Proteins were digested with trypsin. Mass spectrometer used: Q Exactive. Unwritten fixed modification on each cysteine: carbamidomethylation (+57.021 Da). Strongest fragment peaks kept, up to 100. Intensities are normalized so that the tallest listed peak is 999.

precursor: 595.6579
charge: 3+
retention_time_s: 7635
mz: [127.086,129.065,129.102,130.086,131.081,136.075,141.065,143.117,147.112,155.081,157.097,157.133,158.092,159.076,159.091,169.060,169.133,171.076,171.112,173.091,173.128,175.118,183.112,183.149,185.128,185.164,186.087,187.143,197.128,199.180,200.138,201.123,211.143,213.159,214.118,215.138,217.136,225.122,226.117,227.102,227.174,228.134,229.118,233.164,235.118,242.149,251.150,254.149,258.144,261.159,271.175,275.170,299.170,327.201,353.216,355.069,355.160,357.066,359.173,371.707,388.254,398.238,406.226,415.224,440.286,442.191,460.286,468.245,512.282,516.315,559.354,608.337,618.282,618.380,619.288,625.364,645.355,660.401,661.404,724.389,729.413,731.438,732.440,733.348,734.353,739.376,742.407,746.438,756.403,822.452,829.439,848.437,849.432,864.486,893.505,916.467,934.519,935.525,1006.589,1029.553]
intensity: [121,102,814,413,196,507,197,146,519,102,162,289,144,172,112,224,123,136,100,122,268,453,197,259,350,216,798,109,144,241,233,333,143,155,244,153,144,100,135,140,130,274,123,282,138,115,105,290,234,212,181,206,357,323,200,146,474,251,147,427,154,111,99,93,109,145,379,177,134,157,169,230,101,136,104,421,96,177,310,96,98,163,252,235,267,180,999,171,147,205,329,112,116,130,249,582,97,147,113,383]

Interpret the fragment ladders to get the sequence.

The precursor at m/z 595.6579 with charge 3+ has a neutral mass of 1783.952 Da.

We read the y series from the C-terminus, starting from water plus a proton (19.018):
y1 147.112: +128.094 = K
y2 275.170: +128.058 = Q
y3 388.254: +113.084 = L/I
y4 516.315: +128.061 = Q
y5 645.355: +129.040 = E
y6 742.407: +97.052 = P
y7 829.439: +87.032 = S
y8 916.467: +87.028 = S
y9 1029.553: +113.086 = L/I
Spacing between the final y ion and MH+: 755.41 = an unresolved gap

b series, read from the N-terminus, beginning at a proton (1.007):
b2 186.087: +185.080 = possibly A + N, or G + Q
b3 299.170: +113.083 = L/I
b4 398.238: +99.068 = V
b5 512.282: +114.044 = N
b6 625.364: +113.082 = L/I
b7 756.403: +131.039 = M

Partial sequence: (185.080 Da)LVNLMLSSPEQLQK. Read L as L or I.

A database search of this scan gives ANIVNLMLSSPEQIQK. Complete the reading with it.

Gap 185.080 -> AN (185.080)
Total: 1783.950 Da calculated, 1783.952 Da from the precursor.

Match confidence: 0.99
Explained peaks:
- y6, 742.407
- y1-H2O, 129.102
- b2, 186.087
- y8, 916.467
- y1, 147.112
- int. PEQ, 355.160
- y6^2, 371.707
- b6, 625.364
- y1-NH3, 130.086
- y9, 1029.553
- b3, 299.170
- y7, 829.439
- int. NIV, 327.201
- y2-NH3, 258.144
- b6-NH3, 608.337
- b2-NH3, 169.060
- y2, 275.170
- a3, 271.175
- b7-NH3, 739.376
- int. PEQI, 468.245
- y4, 516.315
- y3, 388.254
- int. NLM, 359.173
- b7, 756.403
- int. SPEQ, 442.191
- a2, 158.092
- b5, 512.282
- b4, 398.238
- int. IVNL, 440.286
- y6-H2O, 724.389
- y5, 645.355
- y7^2, 415.224